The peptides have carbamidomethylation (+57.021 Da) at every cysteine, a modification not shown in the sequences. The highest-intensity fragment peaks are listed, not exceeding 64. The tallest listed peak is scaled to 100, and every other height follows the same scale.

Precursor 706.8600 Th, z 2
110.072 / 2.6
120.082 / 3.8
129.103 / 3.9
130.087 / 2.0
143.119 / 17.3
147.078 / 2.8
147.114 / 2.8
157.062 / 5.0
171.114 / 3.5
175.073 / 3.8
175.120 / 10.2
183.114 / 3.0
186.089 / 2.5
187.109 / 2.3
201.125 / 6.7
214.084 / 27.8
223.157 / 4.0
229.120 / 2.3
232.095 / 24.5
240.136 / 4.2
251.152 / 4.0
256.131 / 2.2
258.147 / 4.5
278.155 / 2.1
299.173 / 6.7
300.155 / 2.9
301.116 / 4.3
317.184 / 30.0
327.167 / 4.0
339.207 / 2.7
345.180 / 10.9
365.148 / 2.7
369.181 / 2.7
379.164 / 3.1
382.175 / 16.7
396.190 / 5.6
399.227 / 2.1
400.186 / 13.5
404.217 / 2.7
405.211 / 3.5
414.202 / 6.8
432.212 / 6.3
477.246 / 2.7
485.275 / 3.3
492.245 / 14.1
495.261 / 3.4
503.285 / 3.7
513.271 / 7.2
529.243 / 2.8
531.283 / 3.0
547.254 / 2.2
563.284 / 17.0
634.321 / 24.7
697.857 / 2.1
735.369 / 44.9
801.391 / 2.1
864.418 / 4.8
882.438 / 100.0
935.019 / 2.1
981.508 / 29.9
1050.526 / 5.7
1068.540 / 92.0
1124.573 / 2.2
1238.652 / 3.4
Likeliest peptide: SSGISVFTAASTER 0.99
Mods: none; Precursor mass error: +7.9 ppm; Protein's organism: Homo sapiens; Residues the ladder does not order: T12-E13
Ion assignments:
120.082 → imm F
143.119 → int GI-CO
147.078 → a2
157.062 → b2-H2O
171.114 → int GI
175.073 → b2
175.120 → y1
183.114 → int IS-H2O
187.109 → int SV
201.125 → int IS
214.084 → b3-H2O
232.095 → b3
240.136 → int SGI-H2O
258.147 → int SGI
317.184 → a4
327.167 → b4-H2O
345.180 → b4
404.217 → a5
405.211 → y3
414.202 → b5-H2O
432.212 → b5
492.245 → y4
503.285 → a6
513.271 → b6-H2O
531.283 → b6
563.284 → y5
634.321 → y6
697.857 → parent-H2O++
735.369 → y7
882.438 → y8
981.508 → y9
1050.526 → y10-H2O
1068.540 → y10
1238.652 → y12

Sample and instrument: Source species: Homo sapiens. Fragmentation | HCD.